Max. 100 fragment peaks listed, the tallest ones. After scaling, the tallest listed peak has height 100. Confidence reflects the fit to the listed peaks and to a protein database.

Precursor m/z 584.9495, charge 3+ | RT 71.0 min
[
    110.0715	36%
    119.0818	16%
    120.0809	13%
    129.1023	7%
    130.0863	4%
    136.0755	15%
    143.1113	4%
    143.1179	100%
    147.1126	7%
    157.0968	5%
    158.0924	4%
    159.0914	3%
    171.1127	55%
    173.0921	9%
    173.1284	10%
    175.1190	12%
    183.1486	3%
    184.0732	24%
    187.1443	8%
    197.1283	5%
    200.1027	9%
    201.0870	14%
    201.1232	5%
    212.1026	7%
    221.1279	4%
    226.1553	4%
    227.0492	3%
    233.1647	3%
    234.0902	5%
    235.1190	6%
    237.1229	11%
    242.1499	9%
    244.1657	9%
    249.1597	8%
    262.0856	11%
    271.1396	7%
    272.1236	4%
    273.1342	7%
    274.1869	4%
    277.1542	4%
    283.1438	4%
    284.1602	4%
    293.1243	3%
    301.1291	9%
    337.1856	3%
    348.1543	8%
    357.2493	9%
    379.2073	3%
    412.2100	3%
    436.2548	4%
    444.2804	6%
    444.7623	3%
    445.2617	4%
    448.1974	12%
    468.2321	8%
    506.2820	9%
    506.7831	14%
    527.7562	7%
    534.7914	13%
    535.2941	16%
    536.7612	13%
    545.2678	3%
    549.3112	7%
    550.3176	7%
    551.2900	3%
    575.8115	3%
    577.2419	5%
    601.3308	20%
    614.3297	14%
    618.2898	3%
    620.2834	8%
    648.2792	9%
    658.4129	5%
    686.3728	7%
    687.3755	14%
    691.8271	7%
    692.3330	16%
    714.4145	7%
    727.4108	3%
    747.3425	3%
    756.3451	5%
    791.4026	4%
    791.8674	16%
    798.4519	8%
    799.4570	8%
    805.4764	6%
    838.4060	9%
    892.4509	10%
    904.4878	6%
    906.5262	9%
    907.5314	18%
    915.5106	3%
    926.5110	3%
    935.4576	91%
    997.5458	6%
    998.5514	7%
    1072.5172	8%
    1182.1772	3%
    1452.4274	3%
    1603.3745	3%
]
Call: GLAEFYHPGTEYNVR (99%)
Intensity explained: 49%
Bonds covered: 10 of 14
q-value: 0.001
Residues the ladder does not order: G1-L2, G9-E11, Y12-N13
Labelled peaks: 110.07 imm H | 120.08 imm F | 136.08 imm Y | 143.12 a2 | 158.09 y1-17 | 171.11 b2 | 173.09 int. AE-28 | 175.12 y1 | 201.09 int. AE | 235.12 int. HP | 242.15 b3 | 273.13 int. YH-28 | 274.19 y2 | 301.13 int. YH | 348.15 int. AEF | 448.20 int. FYH | 468.23 y8^2 | 527.76 y9-18^2 | 536.76 y9^2 | 551.29 y4 | 577.24 int. EFYH | 618.29 y10^2 | 691.83 y11^2 | 747.34 y12-18^2 | 756.35 y12^2 | 791.87 y13^2 | 838.41 y7 | 935.46 y8 | 1072.52 y9

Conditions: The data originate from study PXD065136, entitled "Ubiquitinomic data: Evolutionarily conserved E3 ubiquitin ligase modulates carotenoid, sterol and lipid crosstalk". The material is from Phaffia rhodozyma. Experimental condition: strain: CBS 6938; genotype: wild type; material: cells; time: 12 h culture; extract: K-ε-GG ubiquitin remnant peptide enrichment. Enzymatic digestion was performed using trypsin. MS2 spectra: HCD, acquired on Q Exactive HF-X.